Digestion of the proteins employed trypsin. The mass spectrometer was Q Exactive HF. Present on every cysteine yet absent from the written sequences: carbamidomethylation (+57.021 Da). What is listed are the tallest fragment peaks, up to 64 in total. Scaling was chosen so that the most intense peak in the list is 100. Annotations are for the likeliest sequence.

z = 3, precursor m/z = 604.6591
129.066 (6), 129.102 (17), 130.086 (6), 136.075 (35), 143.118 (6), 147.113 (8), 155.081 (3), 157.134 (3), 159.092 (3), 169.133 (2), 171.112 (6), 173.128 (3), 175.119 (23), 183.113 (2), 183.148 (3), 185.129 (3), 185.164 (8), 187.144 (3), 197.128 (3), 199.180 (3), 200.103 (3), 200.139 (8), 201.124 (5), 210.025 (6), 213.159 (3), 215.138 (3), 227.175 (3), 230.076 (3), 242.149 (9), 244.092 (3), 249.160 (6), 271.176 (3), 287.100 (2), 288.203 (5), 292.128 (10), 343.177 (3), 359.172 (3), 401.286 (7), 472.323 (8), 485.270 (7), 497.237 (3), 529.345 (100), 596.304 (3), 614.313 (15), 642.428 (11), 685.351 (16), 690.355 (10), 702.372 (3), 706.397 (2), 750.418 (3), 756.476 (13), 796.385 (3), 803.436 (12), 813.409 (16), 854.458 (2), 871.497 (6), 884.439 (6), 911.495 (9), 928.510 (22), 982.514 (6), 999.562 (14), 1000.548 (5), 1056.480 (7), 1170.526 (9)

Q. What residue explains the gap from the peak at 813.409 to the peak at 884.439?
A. Observed difference: 71.030. Matching residue: alanine (A). Residue mass: 71.037.

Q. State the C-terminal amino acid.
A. Arginine [R].

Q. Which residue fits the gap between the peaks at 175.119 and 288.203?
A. Taking the difference yields 113.084, in agreement with leucine or isoleucine (L/I), residue mass 113.084.

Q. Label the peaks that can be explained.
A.
129.07,int. AG
143.12,int. IG-28
157.13,int. AL-28
171.11,int. IG
175.12,y1
185.13,int. AL
199.18,int. LL-28
200.10,int. AQ
227.18,int. LL
230.08,int. DN
242.15,int. QL
244.09,int. AGD
271.18,y2-17
287.10,int. GDN
288.20,y2
343.18,b6^2
401.29,y3
472.32,y4
485.27,b4
529.35,y5
596.30,b5-18
614.31,b5
642.43,y6
685.35,b6
756.48,y7
796.39,b7-17
813.41,b7
871.50,y8
884.44,b8
911.50,y9-17
999.56,y10
1170.53,b11

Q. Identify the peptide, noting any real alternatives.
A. KQLDEAQAGDNIGALLR
Assignment confidence: firm, 99%

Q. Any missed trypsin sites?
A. Uncut after K1; total 1.

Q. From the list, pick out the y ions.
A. y1, y2, y3, y4, y5, y6, y7, y8 and y10.

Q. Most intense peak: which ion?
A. The signal at m/z 529.345 is annotated y5: the last 5 residues (GALLR), charge 1+.

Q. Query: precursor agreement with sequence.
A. Calc. m/z 604.6585, error +1.0 ppm.